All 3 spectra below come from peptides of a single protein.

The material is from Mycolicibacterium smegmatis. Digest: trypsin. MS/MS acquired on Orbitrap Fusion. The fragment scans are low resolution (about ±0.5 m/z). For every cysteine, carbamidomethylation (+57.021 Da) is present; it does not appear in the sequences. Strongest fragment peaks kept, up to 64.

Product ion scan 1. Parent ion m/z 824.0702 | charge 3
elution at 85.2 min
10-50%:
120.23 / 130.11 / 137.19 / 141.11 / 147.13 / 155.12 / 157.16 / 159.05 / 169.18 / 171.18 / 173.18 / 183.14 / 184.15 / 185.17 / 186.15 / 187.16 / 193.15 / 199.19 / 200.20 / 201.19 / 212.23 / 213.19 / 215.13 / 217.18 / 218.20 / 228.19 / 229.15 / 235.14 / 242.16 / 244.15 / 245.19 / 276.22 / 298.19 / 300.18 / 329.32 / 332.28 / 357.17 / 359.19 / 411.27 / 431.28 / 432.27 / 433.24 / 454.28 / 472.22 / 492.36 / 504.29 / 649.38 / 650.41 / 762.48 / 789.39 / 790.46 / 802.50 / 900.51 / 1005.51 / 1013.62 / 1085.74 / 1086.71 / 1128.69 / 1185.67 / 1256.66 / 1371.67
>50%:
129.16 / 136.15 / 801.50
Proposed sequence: M[+15.9949]KPFEEISGDEWDKLFAVNAK
Chance of being right: 0.99
Explained peaks:
m/z 129.16: y1-H2O
m/z 159.05: W immonium
m/z 187.16: b3 2+
m/z 332.28: y3
m/z 649.38: y6 or b5
m/z 790.46: y14 2+
m/z 276.22: b2
m/z 147.13: y1
m/z 431.28: y4
m/z 762.48: y7
m/z 201.19: y2-NH3
m/z 1005.51: y9
m/z 492.36: a4 or y13-H2O 3+
m/z 120.23: F immonium

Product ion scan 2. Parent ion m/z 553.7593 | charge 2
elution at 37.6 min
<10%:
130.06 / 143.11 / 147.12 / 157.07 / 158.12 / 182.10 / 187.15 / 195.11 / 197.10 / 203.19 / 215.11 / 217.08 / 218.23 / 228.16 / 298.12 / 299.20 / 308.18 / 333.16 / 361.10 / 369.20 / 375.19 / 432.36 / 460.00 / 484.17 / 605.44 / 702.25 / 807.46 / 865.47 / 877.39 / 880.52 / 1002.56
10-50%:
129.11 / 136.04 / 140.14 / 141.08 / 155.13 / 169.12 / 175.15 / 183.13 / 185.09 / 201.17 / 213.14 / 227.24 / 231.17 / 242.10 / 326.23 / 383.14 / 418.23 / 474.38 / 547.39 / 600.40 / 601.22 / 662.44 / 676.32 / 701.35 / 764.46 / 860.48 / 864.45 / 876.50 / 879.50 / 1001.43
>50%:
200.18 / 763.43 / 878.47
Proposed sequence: ETISEEGWR
Chance of being right: 0.99
Explained peaks:
m/z 763.43: y6
m/z 764.46: y6 iso1
m/z 175.15: y1
m/z 418.23: y3
m/z 547.39: y4
m/z 876.50: y7
m/z 213.14: b2-H2O
m/z 676.32: y5
m/z 231.17: b2
m/z 326.23: b3-H2O
m/z 203.19: a2
m/z 361.10: y2
m/z 158.12: y1-NH3
m/z 877.39: y7 iso1
m/z 157.07: y1-H2O

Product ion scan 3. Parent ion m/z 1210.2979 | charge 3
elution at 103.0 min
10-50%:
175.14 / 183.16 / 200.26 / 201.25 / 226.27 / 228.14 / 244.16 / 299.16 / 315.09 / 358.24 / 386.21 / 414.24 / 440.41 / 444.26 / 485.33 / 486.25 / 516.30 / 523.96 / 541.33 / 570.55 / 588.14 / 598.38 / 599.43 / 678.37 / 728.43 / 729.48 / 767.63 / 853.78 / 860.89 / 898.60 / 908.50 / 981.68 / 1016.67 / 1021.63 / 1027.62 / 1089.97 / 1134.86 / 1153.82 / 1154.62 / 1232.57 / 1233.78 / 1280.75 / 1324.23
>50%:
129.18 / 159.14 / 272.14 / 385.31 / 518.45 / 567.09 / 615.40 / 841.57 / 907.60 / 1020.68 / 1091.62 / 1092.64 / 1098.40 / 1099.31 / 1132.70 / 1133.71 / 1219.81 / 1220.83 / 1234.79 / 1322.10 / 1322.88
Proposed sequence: GAVWALTHALATEMGTDGITVNTVSPHGIITEIPR
Chance of being right: 0.99
Explained peaks:
m/z 1132.70: y10
m/z 129.18: b2
m/z 1219.81: y11
m/z 272.14: y2
m/z 159.14: W immonium
m/z 1133.71: y10 iso1
m/z 1091.62: b11
m/z 1020.68: b10
m/z 1220.83: y11 iso1
m/z 841.57: y7
m/z 907.60: b9
m/z 385.31: y3
m/z 615.40: y5
m/z 175.14: y1
m/z 898.60: y8
m/z 485.33: b5
m/z 728.43: y6
m/z 598.38: b6
m/z 414.24: b4
m/z 1154.62: y22 2+
m/z 228.14: b3
m/z 1021.63: b10 iso1
m/z 200.26: a3

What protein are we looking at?
Short-chain dehydrogenase/reductase SDR (MSMEI_2476, I7G8P9).

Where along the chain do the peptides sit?
MKPFEEISGDEWDKLFAVNAK (98-118), GAVWALTHALATEMGTDGITVNTVSPHGIITEIPR (162-196), ETISEEGWR (197-205).

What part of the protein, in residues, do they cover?
65 of 251 residues (26%).